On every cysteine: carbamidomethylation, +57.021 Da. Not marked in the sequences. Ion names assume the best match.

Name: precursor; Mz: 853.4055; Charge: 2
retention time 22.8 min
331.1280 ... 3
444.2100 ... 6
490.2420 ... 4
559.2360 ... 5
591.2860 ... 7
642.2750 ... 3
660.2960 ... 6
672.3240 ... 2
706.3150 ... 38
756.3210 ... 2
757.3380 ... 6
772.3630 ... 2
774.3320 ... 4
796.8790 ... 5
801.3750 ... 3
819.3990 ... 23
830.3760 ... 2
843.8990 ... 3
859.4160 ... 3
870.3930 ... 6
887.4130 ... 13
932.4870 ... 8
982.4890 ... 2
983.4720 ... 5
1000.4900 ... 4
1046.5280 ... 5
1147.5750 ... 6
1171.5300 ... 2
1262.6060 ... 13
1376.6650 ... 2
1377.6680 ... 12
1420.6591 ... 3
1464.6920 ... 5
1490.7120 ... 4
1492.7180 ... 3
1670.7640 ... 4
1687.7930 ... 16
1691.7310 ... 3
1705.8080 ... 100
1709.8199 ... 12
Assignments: {"y4+": 490.2420, "y5+ +T": 591.2860, "y6+ +N(deam)": 706.3150, "y7+ +I": 819.3990, "y8+ +L": 932.4870, "y9+ +N": 1046.5280, "y10+ +T": 1147.5750, "y11+ +D": 1262.6060, "y13+ +DI": 1490.7120, "b3+ +NTD": 331.1280, "b4+ +I": 444.2100, "b5+ +D": 559.2360, "b6+ +T": 660.2960, "b7+ +N": 774.3320, "b8+ +L": 887.4130, "b9+ +I": 1000.4900, "b6-H2O+": 642.2750, "b7-H2O+": 756.3210, "b8-NH3+": 870.3930, "b9-H2O+": 982.4890, "b9-NH3+": 983.4720, "a8+": 859.4160, "prec+": 1705.8080}
Plausible peptides:
* NTDIDTNLIN(deam)TNSNR (98%)
Modifications: deamidation on N10
Monoisotopic mass: 1704.7915 Da
Intensity explained: 76%
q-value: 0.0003
Species: Phytophthora nicotianae
Precursor neutral mass: 1704.796 Da

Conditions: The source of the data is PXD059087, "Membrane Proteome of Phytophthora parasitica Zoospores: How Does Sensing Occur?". Sampled organism(s): Phytophthora nicotianae. The protease here was trypsin. Acquisition was done on timsTOF Pro.